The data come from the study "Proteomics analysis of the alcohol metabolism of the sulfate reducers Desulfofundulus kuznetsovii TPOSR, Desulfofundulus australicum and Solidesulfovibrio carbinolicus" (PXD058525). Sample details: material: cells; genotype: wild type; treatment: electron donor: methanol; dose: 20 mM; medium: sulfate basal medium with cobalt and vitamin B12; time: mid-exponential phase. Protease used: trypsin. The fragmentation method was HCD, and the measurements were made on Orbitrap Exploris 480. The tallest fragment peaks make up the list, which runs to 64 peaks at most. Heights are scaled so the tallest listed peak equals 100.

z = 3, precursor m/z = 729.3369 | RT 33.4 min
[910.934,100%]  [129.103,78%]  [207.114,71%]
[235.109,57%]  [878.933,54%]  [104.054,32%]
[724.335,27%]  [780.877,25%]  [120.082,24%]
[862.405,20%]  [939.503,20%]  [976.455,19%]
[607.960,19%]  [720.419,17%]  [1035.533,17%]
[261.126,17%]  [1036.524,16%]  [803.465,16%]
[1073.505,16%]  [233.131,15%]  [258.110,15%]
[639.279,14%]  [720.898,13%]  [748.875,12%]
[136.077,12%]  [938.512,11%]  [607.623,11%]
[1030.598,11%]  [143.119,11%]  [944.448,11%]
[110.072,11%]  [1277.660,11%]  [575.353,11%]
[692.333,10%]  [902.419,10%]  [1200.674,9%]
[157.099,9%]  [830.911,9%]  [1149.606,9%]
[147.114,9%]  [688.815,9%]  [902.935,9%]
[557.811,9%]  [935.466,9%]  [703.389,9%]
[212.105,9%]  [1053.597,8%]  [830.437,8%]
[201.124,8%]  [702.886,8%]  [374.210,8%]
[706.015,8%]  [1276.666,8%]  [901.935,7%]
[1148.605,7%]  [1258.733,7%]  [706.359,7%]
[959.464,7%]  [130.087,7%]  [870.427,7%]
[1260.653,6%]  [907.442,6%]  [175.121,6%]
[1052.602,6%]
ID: SFMPYLAVNTTAGTASEM[Oxidation]TR + a sodium ion in place of a proton (+21.982 Da) (site open) 0.40
Explained peaks:
| m/z | ion |
|---|---|
| 910.934 | y17^2+ |
| 207.114 | a2 |
| 235.109 | b2 |
| 878.933 | y17-CH4SO^2+ |
| 104.054 | immonium M |
| 724.335 | y14^2+ |
| 780.877 | y15^2+ |
| 120.082 | immonium F |
| 862.405 | y16^2+ |
| 976.455 | y18^2+ |
| 607.960 | y17^3+ iso1 |
| 261.126 | internal PY |
| 233.131 | internal PY-CO |
| 639.279 | y12^2+ |
| 748.875 | y15-CH4SO^2+ |
| 136.077 | immonium Y |
| 607.623 | y17^3+ |
| 692.333 | y14-CH4SO^2+ |
| 902.419 | y17-NH3^2+ |
| 688.815 | y13^2+ |
| 212.105 | y3^2+ |
| 374.210 | internal PYL |
| 901.935 | y17-H2O^2+ |
| 175.121 | y1 |